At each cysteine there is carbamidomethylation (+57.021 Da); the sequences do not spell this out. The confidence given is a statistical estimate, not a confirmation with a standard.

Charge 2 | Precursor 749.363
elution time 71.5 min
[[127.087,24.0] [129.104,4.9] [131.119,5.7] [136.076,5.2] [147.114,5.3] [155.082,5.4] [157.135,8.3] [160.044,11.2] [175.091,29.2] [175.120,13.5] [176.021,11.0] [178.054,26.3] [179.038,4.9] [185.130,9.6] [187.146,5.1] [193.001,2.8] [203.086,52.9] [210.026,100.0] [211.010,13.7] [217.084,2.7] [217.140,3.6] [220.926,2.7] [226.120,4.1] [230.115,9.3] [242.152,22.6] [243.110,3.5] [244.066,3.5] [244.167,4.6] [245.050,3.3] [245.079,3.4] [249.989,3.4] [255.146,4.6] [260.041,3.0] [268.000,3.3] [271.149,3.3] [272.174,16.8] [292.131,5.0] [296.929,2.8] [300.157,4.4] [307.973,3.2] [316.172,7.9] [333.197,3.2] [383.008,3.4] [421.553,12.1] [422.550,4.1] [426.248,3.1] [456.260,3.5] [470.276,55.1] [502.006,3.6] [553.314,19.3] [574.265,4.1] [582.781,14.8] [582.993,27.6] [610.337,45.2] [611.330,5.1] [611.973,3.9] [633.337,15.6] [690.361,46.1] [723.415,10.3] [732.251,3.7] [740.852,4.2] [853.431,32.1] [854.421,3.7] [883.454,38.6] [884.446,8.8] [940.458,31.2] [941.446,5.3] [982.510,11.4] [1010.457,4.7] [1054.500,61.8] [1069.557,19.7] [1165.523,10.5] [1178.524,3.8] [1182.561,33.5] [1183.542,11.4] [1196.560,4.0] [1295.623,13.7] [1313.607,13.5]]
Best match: AMLQNSYGYPTPR
Assignment confidence: secure, 99%
Chemical formula: C66H100N18O20S
Monoisotopic mass: 1496.7082 Da
Share of listed intensity explained: 44%
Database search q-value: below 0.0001
Peaks accounted for:
y1	175.120
y2	272.174
y4	470.276
y5	633.337
y6	690.361
y7	853.431
y8	940.458
y9	1054.500
y10	1182.561
b2	203.086
b3	316.172
y2-NH3	255.146
y10-NH3	1165.523
y10-H2O^2	582.781
b9-H2O	1010.457
a2	175.091
prec-NH3^2	740.852
int(LQ)	242.152
int(QN)	243.110
Imm-Y	136.076

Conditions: The peptides result from digestion with trypsin. MS instrument: Q Exactive.